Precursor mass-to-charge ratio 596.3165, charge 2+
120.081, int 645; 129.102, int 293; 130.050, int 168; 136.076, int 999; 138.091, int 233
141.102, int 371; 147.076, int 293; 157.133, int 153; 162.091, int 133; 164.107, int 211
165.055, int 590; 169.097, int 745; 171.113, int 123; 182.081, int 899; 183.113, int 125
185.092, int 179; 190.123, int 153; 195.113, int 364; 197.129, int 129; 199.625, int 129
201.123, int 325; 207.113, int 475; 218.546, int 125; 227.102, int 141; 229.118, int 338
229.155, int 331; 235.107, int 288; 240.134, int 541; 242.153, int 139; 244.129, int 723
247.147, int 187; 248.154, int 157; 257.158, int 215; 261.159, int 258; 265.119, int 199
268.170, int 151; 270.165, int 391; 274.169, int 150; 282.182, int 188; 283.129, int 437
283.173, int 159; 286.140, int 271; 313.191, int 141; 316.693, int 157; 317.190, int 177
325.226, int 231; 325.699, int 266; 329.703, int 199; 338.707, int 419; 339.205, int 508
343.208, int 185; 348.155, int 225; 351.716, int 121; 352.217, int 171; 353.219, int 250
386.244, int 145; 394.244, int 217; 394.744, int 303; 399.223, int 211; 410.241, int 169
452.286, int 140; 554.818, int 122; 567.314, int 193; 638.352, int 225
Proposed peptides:
#1 APAIGIDLGTTY, 0.99
Mods: none; Elemental formula: C54H86N12O18; Precursor error: +0.1 ppm; Matched intensity: 38%; Bond coverage: 7 of 11; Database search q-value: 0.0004; Measured neutral mass: 1190.618 Da
Peaks accounted for:
120.081, int 645 = unassigned; 129.102, int 293 = unassigned; 130.050, int 168 = unassigned; 136.076, int 999 = imm(Y); 138.091, int 233 = unassigned
141.102, int 371 = a2; 147.076, int 293 = unassigned; 157.133, int 153 = unassigned; 162.091, int 133 = unassigned; 164.107, int 211 = unassigned
165.055, int 590 = unassigned; 169.097, int 745 = b2; 171.113, int 123 = unassigned; 182.081, int 899 = y1; 183.113, int 125 = unassigned
185.092, int 179 = unassigned; 190.123, int 153 = unassigned; 195.113, int 364 = unassigned; 197.129, int 129 = unassigned; 199.625, int 129 = unassigned
201.123, int 325 = unassigned; 207.113, int 475 = unassigned; 218.546, int 125 = unassigned; 227.102, int 141 = unassigned; 229.118, int 338 = unassigned
229.155, int 331 = unassigned; 235.107, int 288 = unassigned; 240.134, int 541 = b3; 242.153, int 139 = internal-AIG; 244.129, int 723 = unassigned
247.147, int 187 = unassigned; 248.154, int 157 = unassigned; 257.158, int 215 = unassigned; 261.159, int 258 = unassigned; 265.119, int 199 = y2-18
268.170, int 151 = unassigned; 270.165, int 391 = unassigned; 274.169, int 150 = unassigned; 282.182, int 188 = internal-PAI; 283.129, int 437 = y2
283.173, int 159 = unassigned; 286.140, int 271 = internal-GID; 313.191, int 141 = unassigned; 316.693, int 157 = unassigned; 317.190, int 177 = unassigned
325.226, int 231 = a4; 325.699, int 266 = unassigned; 329.703, int 199 = unassigned; 338.707, int 419 = unassigned; 339.205, int 508 = internal-PAIG
343.208, int 185 = unassigned; 348.155, int 225 = unassigned; 351.716, int 121 = unassigned; 352.217, int 171 = unassigned; 353.219, int 250 = b4
386.244, int 145 = unassigned; 394.244, int 217 = unassigned; 394.744, int 303 = unassigned; 399.223, int 211 = internal-IGID; 410.241, int 169 = b5
452.286, int 140 = internal-PAIGI; 554.818, int 122 = unassigned; 567.314, int 193 = internal-PAIGID; 638.352, int 225 = b7

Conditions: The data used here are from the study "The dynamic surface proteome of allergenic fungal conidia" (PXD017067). The study profiles surface-exposed and secreted proteins of allergenic fungal conidia by trypsin shaving, comparing the Aspergillus fumigatus surface proteome across growth temperatures and germination stages, and extends the comparison to Alternaria alternata, Penicillium rubens and Cladosporium herbarum. Experimental condition: organism: Alternaria alternata; material: resting conidia. Proteins were proteolysed with trypsin. Recorded on Q Exactive.